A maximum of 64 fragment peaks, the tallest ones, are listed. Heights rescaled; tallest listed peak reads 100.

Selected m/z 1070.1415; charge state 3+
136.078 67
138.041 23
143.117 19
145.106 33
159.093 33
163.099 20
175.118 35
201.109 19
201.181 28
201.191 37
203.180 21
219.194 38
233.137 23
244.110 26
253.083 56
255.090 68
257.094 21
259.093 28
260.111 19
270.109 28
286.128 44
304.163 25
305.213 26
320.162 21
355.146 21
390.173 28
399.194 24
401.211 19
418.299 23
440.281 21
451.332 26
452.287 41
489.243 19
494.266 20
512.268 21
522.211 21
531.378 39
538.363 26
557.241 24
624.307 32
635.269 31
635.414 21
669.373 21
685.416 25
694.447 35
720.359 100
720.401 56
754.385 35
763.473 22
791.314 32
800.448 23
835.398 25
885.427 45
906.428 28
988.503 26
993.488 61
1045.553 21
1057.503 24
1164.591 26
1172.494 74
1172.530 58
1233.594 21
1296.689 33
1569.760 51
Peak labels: y3 (685.42), y4 (800.45), y6 (988.50), y9 (1233.59), b1 (452.29), b5 (754.39), b6 (885.43), b9 (1172.49), cleaved tag (305.21)
Sequences that fit: {"[+304.2054]-FGGMGMGDDPMGAMGAMGGMGGMDFSK[+304.2054]": "90%"}
PTMs: an iTRAQ 8-plex tag on the N-terminus and an iTRAQ 8-plex tag on K27
Theoretical neutral mass: 3207.3910 Da
Error: +3.6 ppm
Bond coverage: 8 of 26
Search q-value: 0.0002
Observed mass: 3207.403 Da
Order not fixed by the main ion series: G2-G5, G7-D9, P10-G18, G19-G21, G22-M23, F25-K27

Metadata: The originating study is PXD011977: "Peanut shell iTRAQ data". This sample is of Arachis hypogaea origin. The sample: run type: fraction series; material: shell; extract: high-pH reversed-phase peptide fraction; itraq channels: mixed treatment conditions. Proteolysis: trypsin. Instrument = TripleTOF 5600.